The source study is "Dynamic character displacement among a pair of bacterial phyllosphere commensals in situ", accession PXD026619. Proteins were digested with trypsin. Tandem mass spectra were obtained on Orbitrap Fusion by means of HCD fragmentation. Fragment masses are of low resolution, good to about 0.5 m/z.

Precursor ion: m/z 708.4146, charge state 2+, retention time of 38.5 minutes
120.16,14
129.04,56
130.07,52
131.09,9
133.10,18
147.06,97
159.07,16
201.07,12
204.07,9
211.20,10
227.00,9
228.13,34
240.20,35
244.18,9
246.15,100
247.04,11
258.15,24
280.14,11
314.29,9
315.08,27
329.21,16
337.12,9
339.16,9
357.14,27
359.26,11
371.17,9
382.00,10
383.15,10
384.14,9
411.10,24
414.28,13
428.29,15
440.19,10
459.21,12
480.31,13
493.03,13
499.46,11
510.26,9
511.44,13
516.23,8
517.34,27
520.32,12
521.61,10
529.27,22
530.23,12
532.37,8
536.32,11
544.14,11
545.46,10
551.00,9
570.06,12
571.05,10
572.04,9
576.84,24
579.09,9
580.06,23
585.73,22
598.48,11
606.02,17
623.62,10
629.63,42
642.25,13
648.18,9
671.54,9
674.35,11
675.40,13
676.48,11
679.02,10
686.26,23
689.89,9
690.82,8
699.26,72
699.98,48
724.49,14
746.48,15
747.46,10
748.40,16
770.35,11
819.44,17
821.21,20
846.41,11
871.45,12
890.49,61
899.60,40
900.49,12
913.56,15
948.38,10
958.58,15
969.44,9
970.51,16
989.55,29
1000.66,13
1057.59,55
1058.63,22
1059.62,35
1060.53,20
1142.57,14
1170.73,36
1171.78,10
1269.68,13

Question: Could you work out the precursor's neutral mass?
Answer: Using (m/z − 1.00728) × 2, the mass is 1414.815 Da.

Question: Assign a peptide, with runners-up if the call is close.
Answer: GTVVTGRVETGIVK (confidence 99%)

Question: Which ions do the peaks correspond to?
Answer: y2 (246.15) | y1 (147.06) | precursor-H2O^2+ (699.26) | y1-H2O (129.04) | b11 (1057.59) | y12^2+ (629.63) | b9 (899.60) | b12 (1170.73) | b3-H2O (240.20) | y10 (1059.62) | y2-H2O (228.13) | y5 (517.34) | b4 (357.14) | b3 (258.15) | y11^2+ (580.06) | b11 M+1 (1058.63) | y10 M+1 (1060.53) | b2 (159.07) | a4 (329.21) | y9 (958.58) | b13 (1269.68) | b9 M+1 (900.49) | y3 (359.26) | b5-H2O (440.19) | b12 M+1 (1171.78) | b4-H2O (339.16)

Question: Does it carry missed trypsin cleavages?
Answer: Number missed: 1, directly after R7.

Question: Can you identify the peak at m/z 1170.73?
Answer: The ion observed at m/z 1170.73 is b12. It represents the first 12 residues (GTVVTGRVETGI), charge 1+.

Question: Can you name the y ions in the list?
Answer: y1, y2, y3, y5, y9, y10, y11 and y12.

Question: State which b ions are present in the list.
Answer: b2, b3, b4, b9, b11, b12 and b13.